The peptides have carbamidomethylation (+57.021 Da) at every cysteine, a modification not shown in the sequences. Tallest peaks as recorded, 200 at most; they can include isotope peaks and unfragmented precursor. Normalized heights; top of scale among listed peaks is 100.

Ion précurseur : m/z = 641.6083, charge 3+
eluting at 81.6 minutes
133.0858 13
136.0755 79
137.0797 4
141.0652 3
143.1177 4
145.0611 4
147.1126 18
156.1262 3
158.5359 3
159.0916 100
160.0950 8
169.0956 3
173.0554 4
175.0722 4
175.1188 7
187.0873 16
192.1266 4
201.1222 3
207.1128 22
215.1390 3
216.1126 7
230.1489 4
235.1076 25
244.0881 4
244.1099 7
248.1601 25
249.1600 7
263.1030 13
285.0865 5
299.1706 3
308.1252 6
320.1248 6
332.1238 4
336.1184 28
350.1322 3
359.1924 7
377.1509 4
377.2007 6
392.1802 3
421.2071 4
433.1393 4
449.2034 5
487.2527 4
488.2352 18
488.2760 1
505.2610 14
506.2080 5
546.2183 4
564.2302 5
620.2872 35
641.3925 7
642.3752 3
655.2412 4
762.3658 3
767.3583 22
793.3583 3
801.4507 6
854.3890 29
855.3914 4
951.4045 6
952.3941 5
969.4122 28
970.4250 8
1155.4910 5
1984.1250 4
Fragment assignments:
ion	m/z
W immonium	159.09
Y immonium	136.08
y5	620.29
y7	854.39
y8	969.41
b3	336.12
y2	248.16
internal SF	235.11
y6	767.36
internal SF-CO	207.11
y4-NH3	488.24
y1	147.11
y4	505.26
internal DF	263.10
W immonium 13C	160.10
internal GW	244.11
internal GW-CO	216.11
y3-H2O	359.19
y8-H2O	951.40
y3	377.20
a3	308.13
internal DFG	320.12
b4	449.20
b5	564.23
y8-NH3	952.39
y9	1155.49
y7 13C	855.39
internal DSF-H2O	332.12
y2-H2O	230.15
Y immonium 13C	137.08
b2	173.06
a4	421.21
b5-H2O	546.22
y4-H2O	487.25
a2	145.06
internal YID	392.18
internal DSF	350.13
Best match: N(+0.98)GYIDFGWDSFDQETK
Match probability: 98%
Elemental formula: C87H115N19O31 | Calculated mass: 1921.8006 Da | Explained intensity: 81% | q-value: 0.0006 | From protein: Fucoxanthin-chlorophyll a-c binding protein B, chloroplastic (FCPB, Q08585) | Location: 148-163 | Measured neutral mass: 1921.803 Da | Stretches of unproven order: N1-G2, F6-G7

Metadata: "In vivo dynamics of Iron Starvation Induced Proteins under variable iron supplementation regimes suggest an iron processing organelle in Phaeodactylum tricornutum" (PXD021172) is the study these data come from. Source species: Phaeodactylum tricornutum. Experimental condition: material: cells. Peptides were produced with trypsin as the protease. The instrument used was Q Exactive Plus.